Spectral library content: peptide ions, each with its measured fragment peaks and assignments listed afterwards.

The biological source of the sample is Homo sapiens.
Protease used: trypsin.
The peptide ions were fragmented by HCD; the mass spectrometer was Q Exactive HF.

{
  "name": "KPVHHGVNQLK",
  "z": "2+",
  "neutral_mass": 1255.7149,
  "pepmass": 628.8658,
  "ions": [[101.071, 4, "Imm-Q"], [110.072, 14, "Imm-H"], [112.087, 2], [129.093, 2], [129.103, 32, "y1-H2O"], [129.894, 2], [130.086, 7, "y1-NH3"], [136.733, 2], [143.116, 2], [147.113, 18, "y1"], [155.093, 3], [158.092, 3], [175.119, 30], [200.102, 4], [205.456, 7], [205.479, 4], [208.143, 3, "b2-H2O"], [209.104, 3], [226.154, 5, "b2"], [227.100, 3], [232.140, 3], [237.133, 2], [240.134, 4], [242.184, 3, "y2-H2O"], [243.109, 3], [244.165, 9], [247.129, 4], [260.195, 6, "y2"], [275.124, 7], [286.195, 3], [294.153, 2, "internal-HGV"], [303.389, 5], [303.424, 2], [307.213, 16, "b3-H2O"], [315.204, 27], [325.222, 9, "b3"], [334.186, 4, "internal-PVH"], [341.182, 4], [345.210, 2], [351.212, 7], [371.229, 3, "y3-NH3"], [384.144, 2], [384.188, 28], [385.257, 4], [388.255, 2, "y3"], [398.225, 2, "y7++"], [401.214, 16], [426.226, 2], [435.221, 3], [435.732, 3], [443.252, 2], [443.752, 7], [444.268, 4, "b4-H2O"], [462.278, 7, "b4"], [466.753, 9, "y8++"], [471.245, 2, "internal-PVHH"], [474.283, 2], [485.270, 4, "y4-NH3"], [490.258, 3, "b9-H2O++"], [490.757, 8, "b9-NH3++"], [499.271, 20, "b9++"], [500.257, 2], [502.298, 4, "y4"], [503.295, 2], [514.300, 100], [516.284, 4, "y9++"], [529.269, 4], [536.253, 4], [541.810, 9], [546.802, 3, "b10-H2O++"], [547.294, 3, "b10-NH3++"], [555.814, 15, "b10++"], [556.304, 6, "y10-NH3++"], [564.818, 24, "y10++"], [588.261, 8], [599.338, 5, "b5"], [600.333, 8], [610.325, 7], [611.333, 13], [612.315, 13], [619.320, 3], [619.863, 11, "precursor-H2O++"], [620.359, 18, "precursor-NH3++"], [620.851, 4], [658.390, 14, "y6"], [755.416, 4, "b7"], [786.398, 3], [795.448, 21, "y7"], [869.453, 5], [885.433, 3], [932.507, 13, "y8"], [933.498, 6], [997.515, 7, "b9"], [998.513, 7, "b9 isotope"], [1031.562, 7, "y9"], [1110.602, 3, "b10"], [1111.625, 4], [1128.616, 7, "y10"]]
}
Probability correct: 0.99